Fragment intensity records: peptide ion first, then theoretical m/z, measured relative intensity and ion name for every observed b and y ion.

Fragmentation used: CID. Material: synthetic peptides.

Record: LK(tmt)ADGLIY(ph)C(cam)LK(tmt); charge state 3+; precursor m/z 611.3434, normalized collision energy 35
188.642   1 y1^2
271.697   3 b3^2
325.199   6 y3^2
329.210   7 b4^2
357.721   6 b5^2
376.276   100 y1
414.263   19 b6^2
446.714   14 y4^2
470.805   18 b7^2
471.349   17 b2
489.360   42 y2
503.256   34 y5^2
542.386   8 b3
559.798   10 y6^2
588.308   13 y7^2
592.320   75 b8^2
645.822   6 y8^2
649.390   37 y3
657.413   13 b4
672.335   24 b9^2
681.341   5 y9^2
714.435   19 b5
728.877   23 b10^2
827.519   31 b6
892.420   62 y4
940.603   9 b7
1005.504   9 y5
1183.633   1 b8

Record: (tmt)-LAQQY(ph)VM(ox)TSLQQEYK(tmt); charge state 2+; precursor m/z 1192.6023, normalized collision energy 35
343.254   18 b1
376.276   56 y1
414.291   38 b2
539.339   86 y2
542.350   64 b3
562.811   4 y7^2
613.335   1 y8^2
668.382   59 y3
670.409   51 b4
796.440   74 y4
857.902   2 y11^2
913.438   56 b5
921.931   4 y12^2
924.499   72 y5
985.960   29 y13^2
1012.507   85 b6
1021.479   5 y14^2
1037.583   75 y6
1124.615   100 y7
1159.542   56 b7
1225.663   48 y8
1260.590   15 b8
1347.622   6 b9
1372.698   37 y9
1460.706   17 b10
1471.766   21 y10
1588.764   28 b11
1714.796   10 y11
1716.823   18 b12
1842.855   2 y12
1845.865   21 b13

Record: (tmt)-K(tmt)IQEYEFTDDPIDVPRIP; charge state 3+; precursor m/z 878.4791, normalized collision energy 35
350.760   2 b2^2
414.789   4 b3^2
479.310   11 b4^2
482.309   16 y4
560.842   7 b5^2
581.377   40 y5
587.428   5 b1
625.363   39 b6^2
692.859   6 y12^2
696.404   6 y6
698.897   25 b7^2
700.512   7 b2
749.421   14 b8^2
757.380   3 y13^2
806.935   50 b9^2
809.488   8 y7
828.571   8 b3
838.912   2 y14^2
864.448   100 b10^2
906.541   77 y8
912.975   5 b11^2
957.613   3 b4
969.517   7 b12^2
1021.568   12 y9
1027.030   40 b13^2
1076.564   17 b14^2
1120.677   4 b5
1136.595   7 y10
1203.141   2 b16^2
1237.642   7 y11
1249.719   4 b6
1259.683   2 b17^2
1384.711   4 y12
1396.788   2 b7
1513.753   1 y13
1612.862   1 b9
1676.817   1 y14
1727.889   3 b10